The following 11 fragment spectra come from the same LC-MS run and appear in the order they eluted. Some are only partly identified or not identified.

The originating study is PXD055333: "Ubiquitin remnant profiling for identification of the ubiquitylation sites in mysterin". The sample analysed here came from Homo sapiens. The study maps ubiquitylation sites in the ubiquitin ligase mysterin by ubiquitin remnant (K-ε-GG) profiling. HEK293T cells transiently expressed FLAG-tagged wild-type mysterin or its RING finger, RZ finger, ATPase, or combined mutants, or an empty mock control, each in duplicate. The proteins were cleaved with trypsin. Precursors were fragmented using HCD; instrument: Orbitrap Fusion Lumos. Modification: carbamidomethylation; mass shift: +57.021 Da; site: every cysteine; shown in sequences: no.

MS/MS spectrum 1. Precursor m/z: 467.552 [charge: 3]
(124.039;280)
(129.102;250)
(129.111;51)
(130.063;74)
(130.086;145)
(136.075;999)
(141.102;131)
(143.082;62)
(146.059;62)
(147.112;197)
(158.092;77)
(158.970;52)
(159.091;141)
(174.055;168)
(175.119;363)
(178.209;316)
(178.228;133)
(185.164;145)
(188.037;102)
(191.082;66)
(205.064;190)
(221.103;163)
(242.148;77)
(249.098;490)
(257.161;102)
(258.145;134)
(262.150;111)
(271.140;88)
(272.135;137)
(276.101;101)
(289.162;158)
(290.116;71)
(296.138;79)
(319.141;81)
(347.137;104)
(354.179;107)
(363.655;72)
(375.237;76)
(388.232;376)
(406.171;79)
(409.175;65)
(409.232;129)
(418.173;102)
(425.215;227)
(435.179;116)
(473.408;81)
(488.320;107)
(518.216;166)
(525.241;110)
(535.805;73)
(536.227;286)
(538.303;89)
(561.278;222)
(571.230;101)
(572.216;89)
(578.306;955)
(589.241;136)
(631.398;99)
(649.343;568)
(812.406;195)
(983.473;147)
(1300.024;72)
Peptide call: GM[Oxidation]AAAGNYAW[Trp->Kynurenin]VNR
ID confidence: 0.90
Cleavages seen: 10 of 12 | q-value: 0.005 | Protein: RNA-splicing ligase RtcB homolog (RTCB, Q9Y3I0) | Residues the ladder does not order: G1-M2, G6-N7
Peak annotations: 136.075 -> imm(Y); 143.082 -> internal AA; 158.092 -> y1-NH3+; 159.091 -> imm(W); 175.119 -> y1+; 205.064 -> b2+; 271.140 -> internal AAAG; 272.135 -> y2-NH3+; 276.101 -> b3+; 289.162 -> y2+; 290.116 -> internal M[Oxidation]AA; 347.137 -> b4+; 354.179 -> b5-CH4SO+; 388.232 -> y3+; 406.171 -> internal AGNY; 418.173 -> b5+; 525.241 -> b7-CH4SO+; 561.278 -> y4-NH3+; 571.230 -> b7-H2O+; 572.216 -> b7-NH3+; 578.306 -> y4+; 589.241 -> b7+; 649.343 -> y5+; 812.406 -> y6+; 983.473 -> y8+

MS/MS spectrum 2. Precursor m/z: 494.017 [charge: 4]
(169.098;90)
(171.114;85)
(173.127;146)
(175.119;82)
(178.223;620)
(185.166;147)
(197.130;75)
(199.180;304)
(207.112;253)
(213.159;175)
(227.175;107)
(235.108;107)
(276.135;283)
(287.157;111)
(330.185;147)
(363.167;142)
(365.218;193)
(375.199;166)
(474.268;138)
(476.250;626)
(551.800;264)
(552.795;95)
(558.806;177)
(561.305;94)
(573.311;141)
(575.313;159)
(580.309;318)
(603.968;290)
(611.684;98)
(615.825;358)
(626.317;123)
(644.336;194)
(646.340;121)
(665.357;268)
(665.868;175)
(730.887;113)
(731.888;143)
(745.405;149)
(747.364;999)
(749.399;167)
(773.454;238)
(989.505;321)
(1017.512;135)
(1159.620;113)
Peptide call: ISFQPAVAGIK[GG]GDK[GG]ADK
ID confidence: 0.80
Next best: ISFQPAVAGIK[GG]GDKADK[GG] - 0.10
Too few site-determining ions to place the modification firmly.
Protein: Integral membrane protein 2C (ITM2C, Q9NQX7)
Peak annotations for the leading candidate: 169.098 -> internal PA; 171.114 -> internal AV; 173.127 -> a2+; 207.112 -> internal SF-CO; 235.108 -> internal SF; 276.135 -> internal FQ; 330.185 -> b3-H2O+; 363.167 -> internal SFQ; 476.250 -> b4+; 551.800 -> y8++; 573.311 -> b5+; 575.313 -> y4+; 580.309 -> y9++; 615.825 -> y10++; 644.336 -> b6+; 665.357 -> y11++; 747.364 -> y6+; 749.399 -> y13++; 989.505 -> y7+; 1159.620 -> y9+

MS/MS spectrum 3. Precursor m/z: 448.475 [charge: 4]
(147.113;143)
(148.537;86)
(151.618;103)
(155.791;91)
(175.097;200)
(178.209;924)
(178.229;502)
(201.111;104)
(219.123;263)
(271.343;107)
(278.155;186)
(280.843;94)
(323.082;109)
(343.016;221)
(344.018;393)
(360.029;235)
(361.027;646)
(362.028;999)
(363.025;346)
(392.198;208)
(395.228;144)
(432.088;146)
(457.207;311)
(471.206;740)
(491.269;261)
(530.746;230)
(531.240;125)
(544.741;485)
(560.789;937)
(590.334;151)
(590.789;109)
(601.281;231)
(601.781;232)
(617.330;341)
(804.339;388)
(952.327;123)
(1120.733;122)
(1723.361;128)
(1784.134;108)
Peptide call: YREW[Dioxidation]HHFLVVNMK
ID confidence: 0.85
Next best: something unlisted - 0.15
Cleavages seen: 8 of 12 | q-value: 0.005 | Protein: Phosphatidylethanolamine-binding protein 1 (PEBP1, P30086) | Residues the ladder does not order: Y1-H5
Peak annotations: 147.113 -> y1+; 278.155 -> y2+; 392.198 -> y3+; 471.206 -> b6++; 491.269 -> y4+; 544.741 -> b7++; 590.334 -> y5+; 601.281 -> b8++; 601.781 -> b8++ M+1; 804.339 -> b5+

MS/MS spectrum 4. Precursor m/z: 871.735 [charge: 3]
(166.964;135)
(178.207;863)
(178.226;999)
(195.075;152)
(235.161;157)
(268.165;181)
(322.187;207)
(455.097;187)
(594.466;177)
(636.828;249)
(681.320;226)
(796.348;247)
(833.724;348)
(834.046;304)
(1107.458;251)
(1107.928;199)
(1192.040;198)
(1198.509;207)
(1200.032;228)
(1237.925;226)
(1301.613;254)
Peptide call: LTALDYHNPAGFNCK[GG]DETEFR picked at isotope +1
ID confidence: 0.90
Cleavages seen: 5 of 20 | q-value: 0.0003 | Protein: RNA transcription, translation and transport factor protein (RTRAF, Q9Y224) | Residues the ladder does not order: L1-L4, D5-N13, C14-K15, E17-E19, F20-R21
Peak annotations: 268.165 -> b3-H2O+; 322.187 -> y2+; 681.320 -> y5+; 796.348 -> y6+; 1107.458 -> y17++; 1198.509 -> y8+

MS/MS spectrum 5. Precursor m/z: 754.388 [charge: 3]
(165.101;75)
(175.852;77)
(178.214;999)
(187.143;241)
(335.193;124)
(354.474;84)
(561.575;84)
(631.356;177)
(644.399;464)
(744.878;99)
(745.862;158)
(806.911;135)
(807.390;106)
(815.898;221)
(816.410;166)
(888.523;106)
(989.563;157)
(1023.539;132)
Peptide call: FQK[GG]IPN[Deamidated]GENETMIPVLTSK
ID confidence: 0.80
Next best: FQK[GG]IPNGEN[Deamidated]ETMIPVLTSK - 0.10
Protein: Calcium-transporting ATPase type 2C member 1 (ATP2C1, P98194)
Peak annotations for the leading candidate: 335.193 -> y3+; 631.356 -> b4+; 644.399 -> y6+; 807.390 -> y15-NH3++; 815.898 -> y15++; 888.523 -> y8+; 989.563 -> y9+

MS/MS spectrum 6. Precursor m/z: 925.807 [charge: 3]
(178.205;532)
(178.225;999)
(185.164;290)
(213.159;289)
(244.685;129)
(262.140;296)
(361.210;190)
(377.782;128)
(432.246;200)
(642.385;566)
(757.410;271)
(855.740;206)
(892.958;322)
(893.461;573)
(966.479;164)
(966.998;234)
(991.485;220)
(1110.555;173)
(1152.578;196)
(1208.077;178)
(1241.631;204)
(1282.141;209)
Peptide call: VLMEK[GG]EFPGFLENQK[GG]DPLAVDK
ID confidence: 0.35
Next best: something unlisted - 0.65
Peak annotations: 185.164 -> a2+; 213.159 -> b2+; 262.140 -> y2+; 361.210 -> y3+; 432.246 -> y4+; 642.385 -> y6+; 757.410 -> y7+; 892.958 -> y15++; 893.461 -> y15++ M+1; 966.479 -> y16++; 991.485 -> b7+; 1208.077 -> y19-NH3++; 1241.631 -> y10+; 1282.141 -> y20++

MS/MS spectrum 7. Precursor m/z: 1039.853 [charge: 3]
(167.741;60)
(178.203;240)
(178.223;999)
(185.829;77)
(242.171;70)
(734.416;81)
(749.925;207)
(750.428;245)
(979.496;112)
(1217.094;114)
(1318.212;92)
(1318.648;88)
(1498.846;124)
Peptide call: FSSSNSK[GG]TAGYYPNPPLVLSSDETLISK picked at isotope +1
ID confidence: 0.60
Next best: something unlisted - 0.40
Peak annotations: 749.925 -> y14++; 750.428 -> y14++ M+1; 979.496 -> y9+; 1498.846 -> y14+

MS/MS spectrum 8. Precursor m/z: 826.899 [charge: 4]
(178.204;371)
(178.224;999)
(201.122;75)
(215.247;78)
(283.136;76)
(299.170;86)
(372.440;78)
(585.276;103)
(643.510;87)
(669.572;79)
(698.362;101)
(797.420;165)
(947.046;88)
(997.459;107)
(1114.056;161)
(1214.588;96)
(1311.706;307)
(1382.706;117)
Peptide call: VTN[Deamidated]GAFTGEISPGMIK[GG]DCGATWVVLGHSER
ID confidence: 0.60
Next best: something unlisted - 0.40
Peak annotations: 201.122 -> b2+; 585.276 -> y5+; 698.362 -> y6+; 797.420 -> y7+; 997.459 -> b18++; 1114.056 -> y19++; 1214.588 -> b13-H2O+; 1311.706 -> y12+

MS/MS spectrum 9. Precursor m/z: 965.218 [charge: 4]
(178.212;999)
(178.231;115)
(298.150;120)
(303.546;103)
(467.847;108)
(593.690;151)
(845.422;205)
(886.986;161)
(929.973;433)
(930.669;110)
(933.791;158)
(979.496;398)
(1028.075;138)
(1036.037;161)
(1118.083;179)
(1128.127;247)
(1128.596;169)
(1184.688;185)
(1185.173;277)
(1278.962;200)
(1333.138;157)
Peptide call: FQSSAVMALQEACEAYLVGLFEDTNLCAIHAK[GG]R picked at isotope +1
ID confidence: 0.60
Next best: something unlisted - 0.40
Peak annotations: 929.973 -> y15++; 979.496 -> y16++; 1036.037 -> y17++; 1333.138 -> y22++

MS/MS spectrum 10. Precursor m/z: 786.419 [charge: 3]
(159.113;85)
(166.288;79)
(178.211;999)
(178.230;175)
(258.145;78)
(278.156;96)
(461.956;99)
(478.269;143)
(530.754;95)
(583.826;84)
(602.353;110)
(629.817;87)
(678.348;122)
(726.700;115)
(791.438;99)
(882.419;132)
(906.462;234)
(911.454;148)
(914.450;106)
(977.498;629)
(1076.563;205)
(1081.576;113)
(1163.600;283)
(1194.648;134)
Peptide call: LKGYTSW[Trp->Kynurenin]AIGLSVADLAESIMK
ID confidence: 0.35
Next best: something unlisted - 0.65
Peak annotations: 258.145 -> internal GLS; 278.156 -> y2+; 478.269 -> y4+; 678.348 -> y6+; 791.438 -> y7+; 906.462 -> y8+; 911.454 -> b8+; 977.498 -> y9+; 1076.563 -> y10+; 1081.576 -> b10+; 1163.600 -> y11+; 1194.648 -> b11+

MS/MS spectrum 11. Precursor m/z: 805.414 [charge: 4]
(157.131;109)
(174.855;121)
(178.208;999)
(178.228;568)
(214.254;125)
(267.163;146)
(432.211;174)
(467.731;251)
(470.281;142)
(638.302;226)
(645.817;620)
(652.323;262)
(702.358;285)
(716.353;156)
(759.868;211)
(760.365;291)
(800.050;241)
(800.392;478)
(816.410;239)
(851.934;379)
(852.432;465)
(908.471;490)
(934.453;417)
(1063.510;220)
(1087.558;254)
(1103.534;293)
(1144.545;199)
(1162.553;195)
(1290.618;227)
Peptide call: FTNSSNLVAFPFPHAAILEDLDGSLSGKNR picked at isotope +1
ID confidence: 0.60
Next best: something unlisted - 0.40
Peak annotations: 645.817 -> y12++; 702.358 -> y13++; 934.453 -> b9+; 1063.510 -> b10-H2O+; 1144.545 -> y11-NH3+; 1290.618 -> y12+